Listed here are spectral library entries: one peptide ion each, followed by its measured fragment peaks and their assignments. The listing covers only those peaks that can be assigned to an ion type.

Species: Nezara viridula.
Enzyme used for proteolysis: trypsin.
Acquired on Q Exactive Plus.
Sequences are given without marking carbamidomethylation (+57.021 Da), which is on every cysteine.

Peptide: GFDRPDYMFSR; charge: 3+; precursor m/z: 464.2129
104.053 (2583) Imm-M; 112.087 (269) Imm-R-NH3; 120.081 (9160) Imm-F; 136.076 (3723) Imm-Y; 158.092 (414) y1-NH3
175.119 (1659) y1; 177.102 (8027) a2; 185.092 (171) internal PD-CO; 205.097 (800) b2; 205.114 (378) y3(2+)
213.087 (365) internal PD; 235.108 (298) internal FS; 245.124 (723) y2-NH3; 262.151 (1490) y2; 270.633 (102) y4(2+)
272.135 (644) internal DR; 369.188 (463) internal DRP; 391.209 (304) y3-H2O; 392.191 (410) y3-NH3; 409.219 (6494) y3
426.188 (490) b7(2+); 445.201 (211) y10(3+); 458.204 (386) y7(2+); 476.225 (381) b4; 484.214 (1458) internal DRPD
527.247 (268) y8-H2O(2+); 527.744 (421) y8-NH3(2+); 536.255 (3606) y8(2+); 540.259 (2457) y4; 584.765 (543) y9-H2O(2+)
585.262 (643) y9-H2O(2+) 13C; 593.769 (10000) y9(2+); 667.303 (198) y10(2+); 670.296 (221) b6-H2O; 688.305 (3674) b6
703.321 (1517) y5; 823.375 (295) a7; 851.367 (2017) b7; 915.402 (1140) y7
Est. probability: 99%

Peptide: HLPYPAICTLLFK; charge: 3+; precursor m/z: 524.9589
110.071 (1597) Imm-H; 120.081 (1666) Imm-F; 129.102 (1234) y1-H2O; 130.086 (924) y1-NH3; 133.043 (1116) Imm-C(cam)
147.112 (1459) y1; 223.155 (988) a2; 251.150 (6225) b2; 294.180 (1263) y2; 304.662 (1031) b5(2+)
357.157 (1026) internal ICT-H2O; 375.169 (1417) internal ICT; 382.207 (7964) y6-H2O(2+); 429.212 (3197) internal PYPA; 511.264 (10000) b4
621.396 (1951) y5; 679.358 (6088) b6; 781.426 (7268) y6
Est. probability: 99%

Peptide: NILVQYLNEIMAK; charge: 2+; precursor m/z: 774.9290
200.139 (9194) a2; 228.134 (10000) b2; 313.221 (726) a3; 341.218 (6934) b3; 349.190 (1080) y3
462.274 (1196) y4; 705.356 (1224) y6; 818.446 (947) y7; 981.508 (3057) y8; 1109.563 (3245) y9
1208.639 (2944) y10; 1321.721 (3486) y11
Est. probability: 99%

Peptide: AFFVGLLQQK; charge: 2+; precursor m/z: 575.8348
84.081 (894) Imm-K-NH3; 86.097 (7500) Imm-L/I; 120.081 (10000) Imm-F; 129.102 (1488) y1-H2O; 130.086 (656) y1-NH3
147.113 (488) y1; 191.118 (5483) a2; 219.113 (4810) b2; 257.162 (445) y2-H2O; 366.181 (3264) b3
385.218 (564) y3-H2O; 386.201 (527) y3-NH3; 516.313 (1556) y4; 629.402 (515) y5; 686.419 (7490) y6
785.485 (3037) y7
Est. probability: 99%

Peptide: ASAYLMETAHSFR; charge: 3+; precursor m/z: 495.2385
104.053 (792) Imm-M; 110.071 (5522) Imm-H; 120.081 (1052) Imm-F; 131.081 (4934) a2; 136.076 (10000) Imm-Y
141.066 (1429) b2-H2O; 159.076 (3462) b2; 175.119 (3894) y1; 212.103 (3799) b3-H2O; 230.113 (1710) b3
273.642 (794) y4(2+); 322.140 (1219) internal SAY; 348.191 (1201) internal AYL; 359.684 (1284) y6(2+); 408.197 (1255) internal YLM
415.201 (941) y7-H2O(2+); 424.205 (1744) y7(2+); 489.726 (5327) y8(2+); 546.272 (7085) y4; 617.314 (2556) y5
627.800 (2023) y10(2+); 663.317 (837) y11(2+); 718.362 (5190) y6; 847.398 (4045) y7; 978.444 (6069) y8
1091.529 (1646) y9
Est. probability: 99%

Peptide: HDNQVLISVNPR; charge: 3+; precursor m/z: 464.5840
101.070 (262) Imm-Q; 110.071 (1443) Imm-H; 158.091 (170) y1-NH3; 159.112 (629) internal SV-CO; 173.128 (330) internal IS-CO
175.119 (961) y1; 183.112 (204) internal IS-H2O; 186.122 (110) internal VN-CO; 187.106 (220) internal SV; 199.180 (594) internal LI-CO
201.123 (587) internal IS; 212.102 (443) internal NP; 214.117 (202) internal VN; 227.173 (106) internal LI; 239.586 (175) b4-NH3(2+)
248.100 (1487) b4(2+); 253.092 (816) b2; 255.145 (1537) y2-NH3; 272.171 (1555) y2; 297.634 (1287) b5(2+)
342.177 (230) internal NQV; 349.122 (429) b3-H2O; 354.176 (354) b6(2+); 367.135 (613) b3; 369.185 (800) y3-NH3
386.213 (1573) y3; 457.203 (180) internal DNQV; 467.198 (621) a4; 485.282 (2181) y4; 495.193 (8999) b4
566.268 (1137) a5; 572.313 (10000) y5; 577.233 (528) b5-NH3; 594.261 (6084) b5; 667.383 (253) y6-H2O
668.371 (225) y6-NH3; 679.348 (356) a6; 685.397 (8315) y6; 690.322 (471) b6-NH3; 707.344 (3120) b6
798.480 (3367) y7; 820.431 (226) b7
Est. probability: 99%